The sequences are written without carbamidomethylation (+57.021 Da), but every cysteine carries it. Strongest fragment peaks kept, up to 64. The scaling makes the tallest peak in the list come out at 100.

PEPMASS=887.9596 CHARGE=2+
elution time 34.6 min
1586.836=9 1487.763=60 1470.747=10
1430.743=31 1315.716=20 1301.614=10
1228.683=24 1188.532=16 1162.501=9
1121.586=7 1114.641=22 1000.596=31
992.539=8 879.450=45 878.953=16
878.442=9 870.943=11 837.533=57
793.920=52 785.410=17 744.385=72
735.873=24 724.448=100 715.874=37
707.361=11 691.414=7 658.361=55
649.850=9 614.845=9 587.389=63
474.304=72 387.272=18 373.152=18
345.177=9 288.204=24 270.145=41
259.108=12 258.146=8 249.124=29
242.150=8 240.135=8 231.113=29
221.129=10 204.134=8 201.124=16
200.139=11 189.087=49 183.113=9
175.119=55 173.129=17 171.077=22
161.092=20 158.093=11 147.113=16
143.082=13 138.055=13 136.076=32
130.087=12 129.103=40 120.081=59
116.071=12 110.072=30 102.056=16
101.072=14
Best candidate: STVGN(deam)SNNYLHLSVLR
P(correct): 0.99
Competing matches: n/a
Chemical formula: C76H123N23O26
Monoisotopic mass: 1773.9010 Da
Precursor error: +2.1 ppm
Cleavages seen: 14 of 15
Protein: Complement C3 (C3, P01024)
Protein's organism: Homo sapiens
Stretches of unproven order: S1-T2
Assigned peaks: 724.45 y_6+ | 744.39 y_13++ | 474.30 y_4+ | 587.39 y_5+ | 1487.76 y_13+ | 837.53 y_7+ | 658.36 y_11++ | 175.12 y_1+ | 793.92 y_14++ | 189.09 b_2+ | 879.45 prec-NH3++ | 270.15 b_3-H2O+ | 715.87 y_12++ | 136.08 Imm-Y | 1430.74 y_12+ | 1000.60 y_8+ | 110.07 Imm-H | 288.20 y_2+ | 735.87 y_13-NH3++ | 1228.68 y_10+ | 1114.64 y_9+ | 171.08 b_2-H2O+ | 1315.72 y_11+ | 161.09 a_2+ | 387.27 y_3+ | 785.41 y_14-NH3++ | 173.13 internal TV-CO | 878.95 prec-H2O++ | 1188.53 b_11+ | 201.12 internal TV | 707.36 y_12-NH3++ | 158.09 y_1-NH3+ | 1301.61 b_12+ | 1470.75 y_13-NH3+ | 345.18 b_4+ | 183.11 internal TV-H2O | 1586.84 y_14+ | 614.85 y_10++ | 649.85 y_11-NH3++ | 258.15 internal TVG | 240.14 internal TVG-H2O

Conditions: Sample species: Homo sapiens. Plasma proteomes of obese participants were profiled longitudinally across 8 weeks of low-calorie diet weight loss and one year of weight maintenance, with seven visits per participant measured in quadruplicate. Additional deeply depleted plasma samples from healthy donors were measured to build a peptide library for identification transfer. Recorded for this sample: material: blood plasma. Note that fragmentation was by HCD.